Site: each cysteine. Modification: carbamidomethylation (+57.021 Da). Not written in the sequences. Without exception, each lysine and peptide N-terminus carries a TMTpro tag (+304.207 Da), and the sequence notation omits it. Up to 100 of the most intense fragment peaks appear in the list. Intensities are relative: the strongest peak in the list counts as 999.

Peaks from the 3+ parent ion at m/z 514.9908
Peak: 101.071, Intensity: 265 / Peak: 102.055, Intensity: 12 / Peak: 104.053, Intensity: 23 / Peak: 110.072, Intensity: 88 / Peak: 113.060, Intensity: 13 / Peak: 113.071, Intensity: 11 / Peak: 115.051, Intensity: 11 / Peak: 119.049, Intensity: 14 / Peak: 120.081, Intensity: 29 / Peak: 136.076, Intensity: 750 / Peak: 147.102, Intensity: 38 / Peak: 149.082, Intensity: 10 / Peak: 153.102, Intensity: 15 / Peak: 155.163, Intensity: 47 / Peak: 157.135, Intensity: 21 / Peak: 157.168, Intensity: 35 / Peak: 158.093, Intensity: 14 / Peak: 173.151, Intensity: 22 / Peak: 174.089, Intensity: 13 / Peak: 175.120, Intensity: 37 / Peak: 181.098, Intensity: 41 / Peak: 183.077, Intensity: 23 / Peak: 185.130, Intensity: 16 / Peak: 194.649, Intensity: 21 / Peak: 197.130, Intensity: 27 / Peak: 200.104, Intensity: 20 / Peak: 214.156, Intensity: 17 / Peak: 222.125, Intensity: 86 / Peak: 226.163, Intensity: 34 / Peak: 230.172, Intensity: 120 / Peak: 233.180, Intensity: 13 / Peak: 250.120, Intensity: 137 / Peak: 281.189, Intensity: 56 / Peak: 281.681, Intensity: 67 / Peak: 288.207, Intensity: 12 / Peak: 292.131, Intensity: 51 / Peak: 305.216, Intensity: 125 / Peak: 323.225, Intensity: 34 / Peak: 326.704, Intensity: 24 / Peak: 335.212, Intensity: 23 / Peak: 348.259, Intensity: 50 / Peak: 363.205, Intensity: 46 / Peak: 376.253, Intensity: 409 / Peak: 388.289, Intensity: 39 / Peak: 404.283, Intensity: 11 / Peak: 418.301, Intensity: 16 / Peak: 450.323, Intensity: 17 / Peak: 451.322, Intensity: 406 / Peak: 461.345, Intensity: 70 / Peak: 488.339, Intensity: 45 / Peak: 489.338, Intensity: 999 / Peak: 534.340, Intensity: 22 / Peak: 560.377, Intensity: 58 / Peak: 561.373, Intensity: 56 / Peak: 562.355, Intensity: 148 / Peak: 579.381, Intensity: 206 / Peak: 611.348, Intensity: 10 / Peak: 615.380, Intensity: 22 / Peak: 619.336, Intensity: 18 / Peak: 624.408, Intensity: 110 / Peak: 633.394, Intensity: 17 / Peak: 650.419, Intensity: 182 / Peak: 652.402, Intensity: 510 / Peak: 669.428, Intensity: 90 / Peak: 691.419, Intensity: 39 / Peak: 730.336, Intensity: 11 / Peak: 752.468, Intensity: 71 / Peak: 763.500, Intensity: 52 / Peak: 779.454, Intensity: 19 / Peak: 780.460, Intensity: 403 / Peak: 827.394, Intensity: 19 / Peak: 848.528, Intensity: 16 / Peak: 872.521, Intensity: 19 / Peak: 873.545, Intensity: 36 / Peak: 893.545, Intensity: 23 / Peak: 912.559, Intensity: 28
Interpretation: ALYQLAQK, secure, 99%
Calculated monoisotopic mass: 1541.9427 Da | Mass error: +5.1 ppm | Matched intensity: 75% | Bond coverage: 7 of 7 | Protein: Phenylalanine--tRNA ligase alpha subunit (Farsa, Q8C0C7) | Position in protein: 335-342 | Species: Mus musculus
Ion assignments: 101.071 imm. Q | 136.076 imm. Y | 157.135 LA-CO internal | 185.130 LA internal | 200.104 AQ internal | 226.163 y1^2 | 281.681 y2-NH3^2 | 292.131 YQ internal | 305.216 intact tag | 348.259 a1 | 376.253 b1 | 451.322 y1 | 461.345 a2 | 489.338 b2 | 561.373 y2-H2O | 562.355 y2-NH3 | 579.381 y2 | 624.408 a3 | 633.394 y3-NH3 | 650.419 y3 | 652.402 b3 | 752.468 a4 | 763.500 y4 | 780.460 b4 | 893.545 b5

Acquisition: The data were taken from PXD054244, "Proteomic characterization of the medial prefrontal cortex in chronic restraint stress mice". The sample is from Mus musculus. Recorded for this sample: material: medial prefrontal cortex. Protease for the digest: trypsin. Analysis was carried out on Orbitrap Fusion Lumos.